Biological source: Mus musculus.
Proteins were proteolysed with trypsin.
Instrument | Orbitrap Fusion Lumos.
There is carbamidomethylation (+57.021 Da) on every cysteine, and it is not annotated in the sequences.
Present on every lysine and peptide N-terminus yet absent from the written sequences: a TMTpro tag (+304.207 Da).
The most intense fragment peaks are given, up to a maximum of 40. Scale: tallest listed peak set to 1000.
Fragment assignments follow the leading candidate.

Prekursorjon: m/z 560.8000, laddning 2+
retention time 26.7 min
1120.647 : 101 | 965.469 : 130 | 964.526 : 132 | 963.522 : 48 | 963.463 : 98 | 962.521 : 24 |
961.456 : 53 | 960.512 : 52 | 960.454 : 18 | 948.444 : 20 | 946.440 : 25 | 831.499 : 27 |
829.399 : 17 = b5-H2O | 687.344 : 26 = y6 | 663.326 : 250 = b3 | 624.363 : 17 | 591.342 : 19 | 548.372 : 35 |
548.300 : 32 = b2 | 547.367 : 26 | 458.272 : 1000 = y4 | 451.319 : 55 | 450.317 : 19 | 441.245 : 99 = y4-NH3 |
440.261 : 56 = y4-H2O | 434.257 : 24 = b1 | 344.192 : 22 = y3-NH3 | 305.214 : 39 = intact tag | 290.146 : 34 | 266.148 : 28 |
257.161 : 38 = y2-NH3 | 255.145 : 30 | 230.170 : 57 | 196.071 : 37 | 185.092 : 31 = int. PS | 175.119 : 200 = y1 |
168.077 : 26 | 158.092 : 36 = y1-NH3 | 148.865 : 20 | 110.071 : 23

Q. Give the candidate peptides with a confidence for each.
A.
1. ENDPSVR, 90%